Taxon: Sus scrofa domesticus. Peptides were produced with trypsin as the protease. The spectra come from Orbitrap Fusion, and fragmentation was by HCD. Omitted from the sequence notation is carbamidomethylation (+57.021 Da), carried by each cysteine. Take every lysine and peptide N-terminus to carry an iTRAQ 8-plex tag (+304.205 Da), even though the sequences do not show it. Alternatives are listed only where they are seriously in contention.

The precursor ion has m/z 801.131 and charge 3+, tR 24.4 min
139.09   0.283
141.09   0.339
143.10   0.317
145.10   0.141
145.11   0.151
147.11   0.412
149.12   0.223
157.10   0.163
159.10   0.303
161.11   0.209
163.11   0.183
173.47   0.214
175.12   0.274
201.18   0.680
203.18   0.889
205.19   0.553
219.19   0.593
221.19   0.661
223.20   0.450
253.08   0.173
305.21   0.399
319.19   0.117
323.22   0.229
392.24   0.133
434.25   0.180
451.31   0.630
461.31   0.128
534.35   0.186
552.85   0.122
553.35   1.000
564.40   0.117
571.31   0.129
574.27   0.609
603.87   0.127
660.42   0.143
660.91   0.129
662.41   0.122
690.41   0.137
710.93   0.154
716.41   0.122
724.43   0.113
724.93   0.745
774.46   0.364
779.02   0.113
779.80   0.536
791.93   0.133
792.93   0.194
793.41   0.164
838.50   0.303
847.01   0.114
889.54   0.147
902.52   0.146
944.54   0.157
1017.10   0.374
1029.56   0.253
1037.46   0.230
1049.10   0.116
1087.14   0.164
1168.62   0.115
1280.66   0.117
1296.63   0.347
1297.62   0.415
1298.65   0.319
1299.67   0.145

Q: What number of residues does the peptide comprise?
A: Length: 12 residues.

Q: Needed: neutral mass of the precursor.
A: Taking the proton mass 1.00728 off the m/z and then multiplying by 3 gives 2400.371 Da.

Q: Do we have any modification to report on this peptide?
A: Yes; oxidation on M11.

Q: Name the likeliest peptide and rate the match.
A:
  RKPDTIEVQQM(ox)K	near certain

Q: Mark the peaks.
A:
- y1, 451.31
- b1, 461.31
- b4^2, 553.35
- b5^2, 603.87
- b6^2, 660.42
- b7^2, 724.93
- b8^2, 774.46
- b9^2, 838.50
- b10^2, 902.52
- y2-64, 534.35
- y3-64, 662.41
- b7-17^2, 716.41
- p-64^3, 779.80
- tag ion, 305.21

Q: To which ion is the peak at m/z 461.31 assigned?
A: m/z: 461.31 | Ion: b1 | Description: the first residue (R), charge 1+

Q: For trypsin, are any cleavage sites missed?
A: Yes; the enzyme missed 1, after R1.